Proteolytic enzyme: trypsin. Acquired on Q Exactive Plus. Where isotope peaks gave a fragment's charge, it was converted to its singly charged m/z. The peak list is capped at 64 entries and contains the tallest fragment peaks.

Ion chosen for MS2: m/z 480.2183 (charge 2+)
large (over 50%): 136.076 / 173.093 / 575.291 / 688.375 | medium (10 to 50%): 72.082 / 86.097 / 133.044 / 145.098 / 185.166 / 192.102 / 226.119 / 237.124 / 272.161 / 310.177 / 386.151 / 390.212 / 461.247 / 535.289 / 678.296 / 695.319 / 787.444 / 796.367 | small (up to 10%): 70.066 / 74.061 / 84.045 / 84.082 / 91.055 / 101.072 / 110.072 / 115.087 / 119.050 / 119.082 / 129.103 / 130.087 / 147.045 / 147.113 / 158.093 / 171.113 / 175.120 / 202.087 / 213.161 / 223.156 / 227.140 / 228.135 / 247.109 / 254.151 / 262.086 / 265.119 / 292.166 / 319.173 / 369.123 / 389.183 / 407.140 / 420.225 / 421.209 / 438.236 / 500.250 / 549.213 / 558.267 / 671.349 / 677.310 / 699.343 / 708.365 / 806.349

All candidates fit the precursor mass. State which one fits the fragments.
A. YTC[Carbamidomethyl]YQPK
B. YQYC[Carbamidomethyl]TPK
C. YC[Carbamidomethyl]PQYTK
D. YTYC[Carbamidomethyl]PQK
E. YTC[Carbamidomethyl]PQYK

Answer: E (YTC[Carbamidomethyl]PQYK).

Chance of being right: 0.99
Ion assignments:
- immonium P, 70.07
- immonium T, 74.06
- immonium Q-NH3, 84.05
- immonium K-NH3, 84.08
- immonium Q, 101.07
- y(1)-H2O, 129.10
- y(1)-NH3, 130.09
- immonium C(cam), 133.04
- immonium Y, 136.08
- y(1), 147.11
- a(2), 237.12
- b(2)-H2O, 247.11
- b(2), 265.12
- y(2)-H2O, 292.17
- y(2), 310.18
- internal-C[Carbamidomethyl]PQ, 386.15
- internal-PQY, 389.18
- b(3)-H2O, 407.14
- y(3)-H2O, 420.23
- y(3)-NH3, 421.21
- y(3), 438.24
- y(4), 535.29
- internal-C[Carbamidomethyl]PQY, 549.21
- y(5)-NH3, 678.30
- y(5), 695.32
- y(6), 796.37